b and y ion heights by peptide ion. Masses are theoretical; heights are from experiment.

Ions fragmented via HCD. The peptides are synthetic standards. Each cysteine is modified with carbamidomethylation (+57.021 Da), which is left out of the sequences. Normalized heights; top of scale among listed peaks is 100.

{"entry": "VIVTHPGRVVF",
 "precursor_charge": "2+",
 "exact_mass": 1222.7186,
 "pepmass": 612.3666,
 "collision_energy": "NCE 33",
 "peak_list": [[166.086, 4, "y1"], [213.160, 43, "b2"], [265.155, 1, "y2"], [312.228, 9, "b3"], [324.197, 1, "b6 2+"], [337.703, 3, "y6 2+"], [406.232, 20, "y7 2+"], [413.276, 6, "b4"], [430.759, 6, "b8 2+"], [456.756, 11, "y8 2+"], [480.293, 10, "b9 2+"], [506.290, 18, "y9 2+"], [520.324, 1, "y4"], [529.827, 7, "b10 2+"], [550.335, 5, "b5"], [562.832, 8, "y10 2+"], [577.346, 5, "y5"], [647.388, 1, "b6"], [674.398, 100, "y6"], [811.457, 24, "y7"], [860.510, 1, "b8"], [912.505, 33, "y8"], [959.578, 1, "b9"], [1011.573, 28, "y9"], [1058.647, 1, "b10"], [1124.657, 1, "y10"]]}

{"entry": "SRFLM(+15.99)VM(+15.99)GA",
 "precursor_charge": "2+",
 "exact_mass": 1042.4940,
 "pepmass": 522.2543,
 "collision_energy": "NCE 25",
 "peak_list": [[147.076, 38, "y2"], [244.140, 10, "b2"], [294.112, 53, "y3"], [326.168, 21, "b5 2+"], [375.702, 44, "b6 2+"], [391.209, 4, "b3"], [393.180, 26, "y4"], [449.220, 73, "b7 2+"], [477.730, 23, "b8 2+"], [504.293, 26, "b4"], [540.216, 12, "y5"], [651.328, 61, "b5"], [653.300, 2, "y6"], [750.397, 100, "b6"], [800.368, 6, "y7"], [897.432, 53, "b7"], [954.454, 5, "b8"]]}

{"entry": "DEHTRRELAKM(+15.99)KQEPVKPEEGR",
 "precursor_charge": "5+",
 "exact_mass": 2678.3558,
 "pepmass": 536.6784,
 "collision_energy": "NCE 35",
 "peak_list": [[175.119, 5, "y1"], [181.095, 1, "y3 2+"], [232.140, 13, "y2"], [245.077, 1, "b2"], [294.143, 100, "y5 2+"], [304.503, 6, "y8 3+"], [358.190, 13, "y6 2+"], [361.183, 18, "y3"], [382.136, 1, "b3"], [390.203, 1, "y10 3+"], [398.196, 2, "b6 2+"], [407.725, 1, "y7 2+"], [412.886, 1, "b10 3+"], [432.902, 3, "y11 3+"], [456.251, 34, "y8 2+"], [461.898, 1, "b11 3+"], [462.718, 4, "b7 2+"], [490.226, 21, "y4"], [504.596, 6, "b12 3+"], [520.772, 8, "y9 2+"], [547.283, 8, "b13 3+"], [548.291, 5, "y14 3+"], [554.778, 2, "b9 2+"], [584.801, 6, "y10 2+"], [585.986, 1, "y15 3+"], [587.278, 61, "y5"], [590.297, 13, "b14 3+"], [618.826, 12, "b10 2+"], [622.648, 6, "b15 3+"], [629.000, 5, "y16 3+"], [648.849, 3, "y11 2+"], [655.671, 15, "b16 3+"], [692.344, 1, "b11 2+"], [698.369, 5, "b17 3+"], [715.373, 5, "y6"], [814.442, 1, "y7"], [884.942, 2, "b14 2+"], [911.495, 2, "y8"], [983.002, 2, "b16 2+"]]}

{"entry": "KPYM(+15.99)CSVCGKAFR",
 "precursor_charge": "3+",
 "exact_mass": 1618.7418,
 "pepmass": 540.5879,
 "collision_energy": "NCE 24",
 "peak_list": [[175.119, 9, "y1"], [226.155, 16, "b2"], [289.674, 8, "y5 2+"], [369.689, 18, "y6 2+"], [392.162, 7, "b6 2+"], [393.224, 11, "y3"], [536.254, 6, "b4"], [542.755, 7, "y9 2+"], [578.341, 25, "y5"], [616.273, 13, "y10 2+"], [697.804, 36, "y11 2+"], [738.372, 38, "y6"], [746.331, 100, "y12 2+"], [783.316, 17, "b6"], [882.385, 15, "b7"]]}

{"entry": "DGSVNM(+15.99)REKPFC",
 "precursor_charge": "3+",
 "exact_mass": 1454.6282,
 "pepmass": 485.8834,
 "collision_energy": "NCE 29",
 "peak_list": [[173.056, 26, "b2"], [179.048, 55, "y1"], [260.088, 11, "b3"], [326.117, 5, "y2"], [418.708, 3, "y6 2+"], [423.170, 23, "y3"], [492.225, 12, "y7 2+"], [517.240, 31, "b9 2+"], [549.247, 100, "y8 2+"], [551.265, 4, "y4"], [598.781, 72, "y9 2+"], [639.301, 9, "b11 2+"], [642.297, 61, "y10 2+"], [670.808, 24, "y11 2+"]]}

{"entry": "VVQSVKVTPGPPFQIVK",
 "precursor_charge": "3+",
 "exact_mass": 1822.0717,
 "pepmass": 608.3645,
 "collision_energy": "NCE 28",
 "peak_list": [[147.113, 26, "y1"], [199.144, 67, "b2"], [246.181, 12, "y2"], [327.203, 13, "b3"], [359.265, 7, "y3"], [414.753, 96, "y7 2+"], [421.261, 4, "b8 2+"], [443.263, 6, "y8 2+"], [491.790, 66, "y9 2+"], [542.313, 21, "y10 2+"], [634.392, 6, "y5"], [655.895, 20, "y12 2+"], [705.429, 7, "y13 2+"], [731.445, 84, "y6"], [740.466, 18, "b7"], [748.945, 49, "y14 2+"], [812.975, 100, "y15 2+"], [828.498, 42, "y7"], [841.514, 30, "b8"], [862.509, 19, "y16 2+"], [885.519, 36, "y8"], [982.572, 88, "y9"], [995.588, 25, "b10"], [1083.620, 33, "y10"], [1182.688, 14, "y11"], [1310.783, 4, "y12"]]}

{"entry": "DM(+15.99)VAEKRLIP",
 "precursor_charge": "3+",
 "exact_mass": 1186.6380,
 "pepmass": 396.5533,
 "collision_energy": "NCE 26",
 "peak_list": [[116.071, 100, "y1"], [263.070, 27, "b2"], [362.138, 7, "b3"], [413.761, 19, "y7 2+"], [423.711, 7, "b7 2+"], [463.295, 30, "y8 2+"], [480.253, 9, "b8 2+"], [536.795, 12, "b9 2+"], [755.477, 4, "y6"], [826.515, 3, "y7"]]}